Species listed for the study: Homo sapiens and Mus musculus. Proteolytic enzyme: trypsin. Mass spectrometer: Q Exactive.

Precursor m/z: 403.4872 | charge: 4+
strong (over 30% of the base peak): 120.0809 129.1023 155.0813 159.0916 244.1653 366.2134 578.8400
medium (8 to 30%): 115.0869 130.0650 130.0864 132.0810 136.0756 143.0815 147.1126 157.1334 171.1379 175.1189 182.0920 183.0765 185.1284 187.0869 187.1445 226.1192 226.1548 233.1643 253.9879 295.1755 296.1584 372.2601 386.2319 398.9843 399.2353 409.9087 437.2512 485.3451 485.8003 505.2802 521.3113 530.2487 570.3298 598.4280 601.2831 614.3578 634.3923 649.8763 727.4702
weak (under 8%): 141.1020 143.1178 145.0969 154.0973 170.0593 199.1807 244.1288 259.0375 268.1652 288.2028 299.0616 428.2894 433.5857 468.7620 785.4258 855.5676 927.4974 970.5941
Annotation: 129.1023 y1-H2O, 159.0916 immonium W, 244.1653 y2, 578.8400 y9++, 366.2134 b4-H2O, 485.8003 y8++, 614.3578 y10++, 157.1334 internal-AL-CO, 649.8763 y11++, 226.1548 y2-H2O, 372.2601 y3, 437.2512 b5-H2O, 147.1126 y1, 727.4702 y6, 115.0869 internal-AA-CO, 185.1284 internal-AL, 295.1755 b3-H2O, 398.9843 p-H2O++++, 296.1584 b3-NH3, 485.3451 y4, 598.4280 y5, 182.0920 b2-H2O, 130.0864 y1-NH3, 143.0815 internal-AA, 570.3298 y9-NH3++, 399.2353 p-H2O++++ iso1, 183.0765 b2-NH3, 409.9087 y10+++, 386.2319 y9+++, 244.1288 internal-DK, 428.2894 y7++, 433.5857 y11+++, 970.5941 y8, 855.5676 y7
Putative peptide: QALAAWDKELIKPK
Match confidence: confident
Also possible: none found
Chemical formula: C75H123N19O20
Error: +0.3 ppm
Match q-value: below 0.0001
Measured neutral mass: 1609.920 Da